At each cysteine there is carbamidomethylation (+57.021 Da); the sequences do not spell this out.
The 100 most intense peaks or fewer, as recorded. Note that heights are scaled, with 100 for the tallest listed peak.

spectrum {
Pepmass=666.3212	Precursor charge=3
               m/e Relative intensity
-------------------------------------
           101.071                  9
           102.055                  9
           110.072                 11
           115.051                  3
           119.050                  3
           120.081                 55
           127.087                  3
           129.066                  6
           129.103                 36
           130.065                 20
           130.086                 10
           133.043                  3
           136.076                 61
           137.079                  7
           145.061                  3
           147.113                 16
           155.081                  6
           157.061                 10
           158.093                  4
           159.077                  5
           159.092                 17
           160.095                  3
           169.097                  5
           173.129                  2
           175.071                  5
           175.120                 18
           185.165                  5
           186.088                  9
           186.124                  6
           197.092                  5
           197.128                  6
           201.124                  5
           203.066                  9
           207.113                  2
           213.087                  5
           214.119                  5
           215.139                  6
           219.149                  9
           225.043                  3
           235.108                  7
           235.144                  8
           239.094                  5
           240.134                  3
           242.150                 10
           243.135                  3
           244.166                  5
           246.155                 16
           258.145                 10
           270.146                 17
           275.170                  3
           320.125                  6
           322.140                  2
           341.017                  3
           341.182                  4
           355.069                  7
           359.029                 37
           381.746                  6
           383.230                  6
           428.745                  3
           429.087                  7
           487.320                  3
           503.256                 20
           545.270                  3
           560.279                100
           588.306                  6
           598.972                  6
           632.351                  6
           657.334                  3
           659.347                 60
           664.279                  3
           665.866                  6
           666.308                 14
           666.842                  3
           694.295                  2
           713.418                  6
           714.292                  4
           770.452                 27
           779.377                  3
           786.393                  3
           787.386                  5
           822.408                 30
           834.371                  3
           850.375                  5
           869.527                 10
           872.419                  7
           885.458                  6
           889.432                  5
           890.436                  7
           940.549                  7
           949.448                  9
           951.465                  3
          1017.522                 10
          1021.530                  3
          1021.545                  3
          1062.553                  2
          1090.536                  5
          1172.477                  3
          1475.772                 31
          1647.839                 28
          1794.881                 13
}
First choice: SDFGDPDKEEDFKVLQK 99%
Mods: none | Elemental formula: C88H133N21O32 | Precursor mass error: -0.4 ppm | Matched intensity: 27% | Bond coverage: 8 of 16 | Protein: Prolyl endopeptidase (Tb10.6k15.2520, Q38AG2) | Protein's organism: Trypanosoma brucei | Precursor neutral mass: 1995.942 Da
Explained peaks: 101.071 [imm. Q], 102.055 [imm. E], 120.081 [imm. F], 129.103 [y1-H2O], 130.086 [y1-NH3], 147.113 [y1], 175.071 [a2], 203.066 [b2], 244.166 [y4++], 258.145 [y2-NH3], 275.170 [y2], 320.125 [DFG internal], 322.140 [a3], 341.182 [PDK internal], 381.746 [y6++], 487.320 [y4], 598.972 [y15+++], 632.351 [y10++], 714.292 [PDKEED internal], 787.386 [y13-NH3++], 889.432 [y15-NH3++], 1475.772 [y12], 1647.839 [y14], 1794.881 [y15]

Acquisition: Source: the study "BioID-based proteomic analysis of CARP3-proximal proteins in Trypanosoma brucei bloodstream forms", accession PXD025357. Origin (species): Trypanosoma brucei. Cleavage enzyme: trypsin. The data come from Q Exactive. Fragments with a clear isotope pattern were recalculated as singly charged ions.